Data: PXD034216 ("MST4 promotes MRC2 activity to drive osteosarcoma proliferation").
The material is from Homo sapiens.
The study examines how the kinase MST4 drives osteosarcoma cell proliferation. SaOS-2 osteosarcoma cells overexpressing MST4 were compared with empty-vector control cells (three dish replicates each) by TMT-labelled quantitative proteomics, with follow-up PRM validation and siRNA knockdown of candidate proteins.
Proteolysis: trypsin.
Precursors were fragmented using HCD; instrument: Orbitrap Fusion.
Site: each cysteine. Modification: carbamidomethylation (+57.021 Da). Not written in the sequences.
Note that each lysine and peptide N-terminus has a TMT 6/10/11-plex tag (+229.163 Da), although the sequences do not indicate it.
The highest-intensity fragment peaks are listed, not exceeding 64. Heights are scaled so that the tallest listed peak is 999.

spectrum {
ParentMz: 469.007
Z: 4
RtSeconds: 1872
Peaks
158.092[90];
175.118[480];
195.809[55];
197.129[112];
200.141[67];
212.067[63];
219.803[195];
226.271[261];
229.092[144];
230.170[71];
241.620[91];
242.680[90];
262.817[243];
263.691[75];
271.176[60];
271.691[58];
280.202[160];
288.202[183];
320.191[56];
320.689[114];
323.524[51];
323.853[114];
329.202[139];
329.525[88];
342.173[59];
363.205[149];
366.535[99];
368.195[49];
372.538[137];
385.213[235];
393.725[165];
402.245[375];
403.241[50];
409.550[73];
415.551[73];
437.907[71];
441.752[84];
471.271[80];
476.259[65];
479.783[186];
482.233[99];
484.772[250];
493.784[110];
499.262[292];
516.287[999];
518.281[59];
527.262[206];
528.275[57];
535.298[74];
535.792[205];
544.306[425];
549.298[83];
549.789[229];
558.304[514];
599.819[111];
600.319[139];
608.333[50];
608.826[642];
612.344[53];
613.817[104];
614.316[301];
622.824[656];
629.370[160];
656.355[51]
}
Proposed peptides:
* RRDELSEEINNLR (99%)
Modified residues: only the fixed ones | Elemental formula: C74[13C]4H134N25[15N]O27 | Calculated monoisotopic mass: 1872.0016 Da | Matched intensity: 61% | Bond coverage: 10 of 12 | Source protein: Retrotransposon-derived protein PEG10 (PEG10, Q86TG7) | Location: 5-17 | Species: Homo sapiens | Observed mass: 1871.999 Da | Order taken from the database: R1-R2, L5-S6
Peak annotations: 516.29: y4, 622.82: b8(2+), 558.30: b7(2+), 175.12: y1, 402.25: y3, 614.32: b8-NH3(2+), 499.26: y4-NH3, 484.77: b6-H2O(2+), 262.82: b4(3+), 385.21: y3-NH3, 549.79: b7-NH3(2+), 219.80: b3(3+), 288.20: y2, 393.73: b4(2+), 629.37: y5, 229.09: internal NN, 329.20: b3(2+), 372.54: b7(3+), 320.69: b3-NH3(2+), 493.78: b6(2+), 613.82: b8-H2O(2+), 158.09: y1-NH3, 329.53: b6(3+), 441.75: b5-NH3(2+), 549.30: b7-H2O(2+), 415.55: b8(3+), 230.17: cleaved tag, 271.18: y2-NH3, 271.69: b2(2+), 612.34: y5-NH3